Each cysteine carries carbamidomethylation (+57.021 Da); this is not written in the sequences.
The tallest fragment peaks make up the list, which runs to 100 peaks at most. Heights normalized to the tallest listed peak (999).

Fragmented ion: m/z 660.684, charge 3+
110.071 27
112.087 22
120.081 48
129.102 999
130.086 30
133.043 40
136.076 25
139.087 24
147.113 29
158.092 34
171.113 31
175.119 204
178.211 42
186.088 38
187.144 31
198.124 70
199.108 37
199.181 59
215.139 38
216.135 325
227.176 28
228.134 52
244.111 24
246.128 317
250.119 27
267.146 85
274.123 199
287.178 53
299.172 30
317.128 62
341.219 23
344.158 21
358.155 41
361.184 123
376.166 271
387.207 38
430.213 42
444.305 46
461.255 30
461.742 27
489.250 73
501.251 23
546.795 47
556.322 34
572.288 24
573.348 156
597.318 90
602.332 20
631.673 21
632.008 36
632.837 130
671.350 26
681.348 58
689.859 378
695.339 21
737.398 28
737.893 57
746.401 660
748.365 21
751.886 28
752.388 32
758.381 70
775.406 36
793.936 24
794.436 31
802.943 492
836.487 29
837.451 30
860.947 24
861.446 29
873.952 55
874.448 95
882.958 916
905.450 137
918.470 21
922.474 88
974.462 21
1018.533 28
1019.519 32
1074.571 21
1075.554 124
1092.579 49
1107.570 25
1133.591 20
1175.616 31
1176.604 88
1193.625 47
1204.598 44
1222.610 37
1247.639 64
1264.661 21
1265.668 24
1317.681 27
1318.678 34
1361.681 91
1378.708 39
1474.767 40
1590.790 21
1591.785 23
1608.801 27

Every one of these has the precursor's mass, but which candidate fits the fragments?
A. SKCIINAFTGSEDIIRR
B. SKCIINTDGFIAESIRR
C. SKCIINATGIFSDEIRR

C. The b and y ions that match come to 17 for A, 13 for B and 22 for C.

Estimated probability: 0.99
Peak identities:
112.087	R-NH3 immonium
120.081	F immonium
133.043	C(cam) immonium
158.092	y1-NH3
171.113	int GI
175.119	y1
186.088	int NA
198.124	b2-H2O
199.108	b2-NH3
199.181	int II-CO
216.135	b2
227.176	int II
228.134	int IN
246.128	int CI-CO
274.123	int CI
287.178	y4++
299.172	int INA
341.219	int IIN
344.158	int NATG
358.155	b3-H2O
376.166	b3
387.207	int CII
444.305	y3
461.255	a4
461.742	y7++
489.250	b4
501.251	int CIIN
546.795	y9++
556.322	y4-NH3
573.348	y4
597.318	y10++
602.332	b5
631.673	y16+++
632.008	y16+++ isotope
632.837	y11++
671.350	y5-NH3
681.348	y12-NH3++
689.859	y12++
737.398	y13-H2O++
737.893	y13-NH3++
746.401	y13++
758.381	y6-NH3
775.406	y6
793.936	y14-H2O++
794.436	y14-NH3++
802.943	y14++
873.952	y15-H2O++
874.448	y15-NH3++
882.958	y15++
905.450	y7-NH3
922.474	y7
1018.533	y8-NH3
1074.571	y9-H2O
1075.554	y9-NH3
1092.579	y9
1175.616	y10-H2O
1176.604	y10-NH3
1193.625	y10
1247.639	y11-NH3
1264.661	y11
1265.668	y11 isotope
1361.681	y12-NH3
1378.708	y12
1474.767	y13-NH3